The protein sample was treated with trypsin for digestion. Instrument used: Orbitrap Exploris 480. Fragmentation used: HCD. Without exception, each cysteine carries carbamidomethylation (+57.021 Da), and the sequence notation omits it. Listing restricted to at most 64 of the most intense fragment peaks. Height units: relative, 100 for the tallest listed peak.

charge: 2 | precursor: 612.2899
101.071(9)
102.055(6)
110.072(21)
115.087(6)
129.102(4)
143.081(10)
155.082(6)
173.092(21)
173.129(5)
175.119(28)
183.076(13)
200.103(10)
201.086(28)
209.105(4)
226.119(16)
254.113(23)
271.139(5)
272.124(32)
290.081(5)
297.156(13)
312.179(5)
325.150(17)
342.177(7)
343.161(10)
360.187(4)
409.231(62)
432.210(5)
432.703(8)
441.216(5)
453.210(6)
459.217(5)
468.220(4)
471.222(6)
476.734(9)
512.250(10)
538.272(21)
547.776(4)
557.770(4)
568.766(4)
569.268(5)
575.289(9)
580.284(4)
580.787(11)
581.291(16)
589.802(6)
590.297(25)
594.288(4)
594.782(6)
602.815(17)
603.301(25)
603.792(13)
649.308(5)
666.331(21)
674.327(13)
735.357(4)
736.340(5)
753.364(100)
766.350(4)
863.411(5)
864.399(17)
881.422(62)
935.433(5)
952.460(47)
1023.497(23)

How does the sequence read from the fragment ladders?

The 2+ precursor ion, m/z 612.2899, has neutral mass 1222.565 Da.

y series | from C-terminus | start H2O + H+ (19.018):
y1 175.119: +156.101 = R
y2 312.179: +137.060 = H
y3 409.231: +97.052 = P
y4 538.272: +129.041 = E
y5 666.331: +128.059 = Q
y6 753.364: +87.033 = S
y7 881.422: +128.058 = Q
y8 952.460: +71.038 = A
y9 1023.497: +71.037 = A
What remains between the final y ion and the whole peptide (MH+)? 200.08 = tentatively A + E, order unknown

The b ions, taken from the N-terminus, build up from a proton (1.007):
b2 201.086: +200.079 = tentatively A + E, order unknown
b3 272.124: +71.038 = A
b4 343.161: +71.037 = A
b5 471.222: +128.061 = Q

The steps fix [200.079 Da]AAQSQEPHR, where a mass stands for residues that they leave open.

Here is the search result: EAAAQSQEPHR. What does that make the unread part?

The gap of 200.079 is EA, calculated 200.080.
Calculated mass 1222.569 Da; observed 1222.565 Da.

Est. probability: 0.99
Marked peaks: 175.119 y1, 312.179 y2, 409.231 y3, 538.272 y4, 666.331 y5, 753.364 y6, 881.422 y7, 441.216 y7(2+), 952.460 y8, 476.734 y8(2+), 1023.497 y9, 512.250 y9(2+), 547.776 y10(2+), 201.086 b2, 272.124 b3, 343.161 b4, 471.222 b5, 649.308 y5-NH3, 735.357 y6-H2O, 736.340 y6-NH3, 863.411 y7-H2O, 864.399 y7-NH3, 432.210 y7-H2O(2+), 432.703 y7-NH3(2+), 935.433 y8-NH3, 468.220 y8-NH3(2+), 183.076 b2-H2O, 254.113 b3-H2O, 325.150 b4-H2O, 453.210 b5-H2O, 102.055 a1, 173.092 a2, 115.087 internal AA-CO, 143.081 internal AA, 200.103 internal AQ, 271.139 internal AAQ, 342.177 internal AAAQ, 101.071 imm(Q), 110.072 imm(H)